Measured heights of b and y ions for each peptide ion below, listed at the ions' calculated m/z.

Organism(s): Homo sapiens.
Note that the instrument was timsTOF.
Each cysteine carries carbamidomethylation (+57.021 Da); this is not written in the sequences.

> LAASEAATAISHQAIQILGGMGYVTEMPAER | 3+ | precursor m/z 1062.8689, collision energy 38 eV
1. ion 256.17: 210 <b3>
2. ion 304.16: 435 <y2>
3. ion 472.24: 295 <b5>
4. ion 472.25: 605 <y4>
5. ion 603.29: 710 <y5>
6. ion 661.84: 490 <b14^2>
7. ion 699.31: 565 <y13^2>
8. ion 715.36: 310 <b8>
9. ion 732.33: 660 <y6>
10. ion 782.41: 260 <b16^2>
11. ion 786.40: 170 <b9>
12. ion 833.38: 350 <y7>
13. ion 838.95: 625 <b17^2>
14. ion 876.43: 295 <y16^2>
15. ion 895.49: 1000 <b18^2>
16. ion 924.00: 575 <b19^2>
17. ion 932.45: 345 <y8>
18. ion 952.52: 480 <b20^2>
19. ion 1018.04: 255 <b21^2>
20. ion 1046.55: 430 <b22^2>
21. ion 1095.51: 255 <y9>
22. ion 1128.08: 500 <b23^2>
23. ion 1144.56: 620 <y21^2>
24. ion 1152.54: 355 <y10>
25. ion 1177.61: 320 <b24^2>
26. ion 1228.14: 370 <b25^2>
27. ion 1251.63: 190 <b13>
28. ion 1283.58: 225 <y11>
29. ion 1292.66: 350 <b26^2>
30. ion 1340.60: 295 <y12>
31. ion 1358.18: 305 <b27^2>
32. ion 1358.18: 345 <y26^2>
33. ion 1397.62: 220 <y13>
34. ion 1406.70: 395 <b28^2>
35. ion 1435.75: 115 <b15>
36. ion 1510.70: 240 <y14>

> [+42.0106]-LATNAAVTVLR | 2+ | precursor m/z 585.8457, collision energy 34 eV
1. ion 227.14: 626 <b2>
2. ion 288.20: 505 <y2>
3. ion 328.19: 610 <b3>
4. ion 387.27: 577 <y3>
5. ion 442.23: 461 <b4>
6. ion 488.32: 423 <y4>
7. ion 513.27: 445 <b5>
8. ion 584.30: 445 <b6>
9. ion 587.39: 780 <y5>
10. ion 658.42: 505 <y6>
11. ion 729.46: 709 <y7>
12. ion 843.50: 780 <y8>
13. ion 944.55: 1000 <y9>
14. ion 1015.59: 247 <y10>

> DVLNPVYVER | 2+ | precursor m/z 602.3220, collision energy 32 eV
1. ion 304.16: 147 <y2>
2. ion 328.19: 223 <b3>
3. ion 403.23: 128 <y3>
4. ion 442.23: 121 <b4>
5. ion 566.29: 261 <y4>
6. ion 638.35: 145 <b6>
7. ion 665.36: 267 <y5>
8. ion 762.41: 1000 <y6>
9. ion 876.46: 299 <y7>
10. ion 989.54: 132 <y8>
11. ion 1088.61: 50 <y9>

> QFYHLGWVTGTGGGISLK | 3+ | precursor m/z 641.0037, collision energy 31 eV
1. ion 366.72: 378 <y8^2>
2. ion 439.20: 580 <b3>
3. ion 466.72: 647 <b7^2>
4. ion 566.78: 857 <b9^2>
5. ion 574.36: 386 <y6>
6. ion 576.26: 924 <b4>
7. ion 595.29: 597 <b10^2>
8. ion 631.38: 580 <y7>
9. ion 689.34: 319 <b5>
10. ion 731.35: 269 <b14^2>
11. ion 732.43: 344 <y8>
12. ion 741.91: 756 <y15^2>
13. ion 789.45: 403 <y9>
14. ion 890.49: 1000 <y10>
15. ion 932.44: 916 <b7>
16. ion 989.56: 597 <y11>
17. ion 1031.51: 622 <b8>

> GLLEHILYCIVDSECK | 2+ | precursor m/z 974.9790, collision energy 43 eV
1. ion 523.22: 1000 <y4>
2. ion 550.30: 618 <b5>
3. ion 638.24: 287 <y5>
4. ion 850.40: 243 <y7>
5. ion 939.53: 184 <b8>
6. ion 1010.43: 338 <y8>
7. ion 1099.56: 485 <b9>
8. ion 1212.64: 485 <b10>
9. ion 1399.66: 346 <y11>
10. ion 1426.74: 382 <b12>

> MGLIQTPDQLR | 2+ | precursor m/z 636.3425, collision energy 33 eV
1. ion 302.15: 181 <b3>
2. ion 415.24: 220 <b4>
3. ion 416.26: 230 <y3>
4. ion 531.29: 232 <y4>
5. ion 543.30: 71 <b5>
6. ion 628.34: 1000 <y5>
7. ion 644.34: 141 <b6>
8. ion 729.39: 387 <y6>
9. ion 741.40: 212 <b7>
10. ion 856.42: 121 <b8>
11. ion 857.45: 647 <y7>
12. ion 970.53: 131 <y8>
13. ion 984.48: 117 <b9>
14. ion 1083.62: 48 <y9>
15. ion 1097.57: 117 <b10>
16. ion 1140.64: 167 <y10>

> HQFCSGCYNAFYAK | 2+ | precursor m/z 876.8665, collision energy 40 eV
1. ion 266.12: 1000 <b2>
2. ion 381.21: 976 <y3>
3. ion 413.19: 564 <b3>
4. ion 528.28: 436 <y4>
5. ion 599.32: 653 <y5>
6. ion 876.43: 516 <y7>
7. ion 877.31: 831 <b7>
8. ion 1040.37: 524 <b8>
9. ion 1180.51: 468 <y10>
10. ion 1225.45: 250 <b10>
11. ion 1487.61: 548 <y12>
12. ion 1606.62: 274 <b13>

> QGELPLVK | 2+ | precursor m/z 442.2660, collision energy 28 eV
1. ion 246.18: 854 <y2>
2. ion 359.27: 752 <y3>
3. ion 456.32: 803 <y4>
4. ion 569.40: 444 <y5>
5. ion 638.35: 333 <b6>
6. ion 698.44: 427 <y6>
7. ion 755.47: 1000 <y7>

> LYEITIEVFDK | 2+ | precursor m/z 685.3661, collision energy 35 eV
1. ion 262.14: 379 <y2>
2. ion 277.15: 464 <b2>
3. ion 406.20: 647 <b3>
4. ion 409.21: 232 <y3>
5. ion 508.28: 350 <y4>
6. ion 519.28: 193 <b4>
7. ion 620.33: 350 <b5>
8. ion 637.32: 304 <y5>
9. ion 750.40: 82 <y6>
10. ion 851.45: 693 <y7>
11. ion 862.46: 131 <b7>
12. ion 961.52: 186 <b8>
13. ion 964.53: 392 <y8>
14. ion 1093.58: 1000 <y9>
15. ion 1256.64: 288 <y10>

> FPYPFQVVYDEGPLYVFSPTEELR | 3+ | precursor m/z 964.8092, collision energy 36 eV
1. ion 372.70: 947 <y6^2>
2. ion 417.25: 932 <y3>
3. ion 744.39: 727 <y6>
4. ion 754.39: 1000 <y13^2>
5. ion 831.42: 735 <y7>
6. ion 957.96: 826 <y16^2>
7. ion 978.49: 614 <y8>
8. ion 978.51: 743 <b8>
9. ion 1007.49: 667 <y17^2>
10. ion 1077.56: 250 <y9>
11. ion 1141.57: 379 <b9>
12. ion 1240.62: 250 <y10>
13. ion 1256.60: 523 <b10>
14. ion 1450.76: 334 <y12>

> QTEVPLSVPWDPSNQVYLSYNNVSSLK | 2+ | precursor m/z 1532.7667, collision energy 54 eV
1. ion 434.26: 654 <y4>
2. ion 458.22: 1000 <b4>
3. ion 755.39: 510 <b7>
4. ion 761.42: 414 <y7>
5. ion 854.46: 827 <b8>
6. ion 1514.78: 481 <y13>

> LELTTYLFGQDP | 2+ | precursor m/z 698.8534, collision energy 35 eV
1. ion 231.10: 510 <y2>
2. ion 243.13: 542 <b2>
3. ion 356.22: 396 <b3>
4. ion 359.16: 262 <y3>
5. ion 416.18: 614 <y4>
6. ion 457.27: 642 <b4>
7. ion 558.31: 241 <b5>
8. ion 563.25: 1000 <y5>
9. ion 676.33: 759 <y6>
10. ion 721.38: 800 <b6>
11. ion 834.46: 466 <b7>
12. ion 839.39: 238 <y7>
13. ion 940.44: 107 <y8>
14. ion 981.53: 224 <b8>
15. ion 1038.55: 266 <b9>
16. ion 1041.49: 179 <y9>
17. ion 1154.57: 245 <y10>
18. ion 1166.61: 179 <b10>
19. ion 1281.64: 231 <b11>

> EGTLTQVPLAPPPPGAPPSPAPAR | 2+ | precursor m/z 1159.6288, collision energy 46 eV
1. ion 630.31: 658 <b6>
2. ion 729.38: 1000 <b7>
3. ion 792.44: 912 <y8>
4. ion 939.51: 633 <b9>
5. ion 1010.55: 734 <b10>
6. ion 1107.60: 874 <b11>
7. ion 1308.71: 772 <y14>
8. ion 1379.74: 987 <y15>
9. ion 1526.82: 658 <b16>
10. ion 1589.88: 519 <y17>

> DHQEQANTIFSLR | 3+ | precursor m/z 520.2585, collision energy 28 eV
1. ion 253.09: 229 <b2>
2. ion 288.20: 99 <y2>
3. ion 319.63: 252 <b5^2>
4. ion 375.24: 424 <y3>
5. ion 381.15: 252 <b3>
6. ion 462.69: 194 <b8^2>
7. ion 510.19: 105 <b4>
8. ion 519.24: 233 <b9^2>
9. ion 522.30: 1000 <y4>
10. ion 635.39: 215 <y5>
11. ion 636.29: 138 <b11^2>
12. ion 638.25: 151 <b5>
13. ion 709.29: 157 <b6>
14. ion 736.44: 83 <y6>
15. ion 823.33: 252 <b7>
16. ion 850.48: 101 <y7>
17. ion 921.52: 120 <y8>
18. ion 924.38: 87 <b8>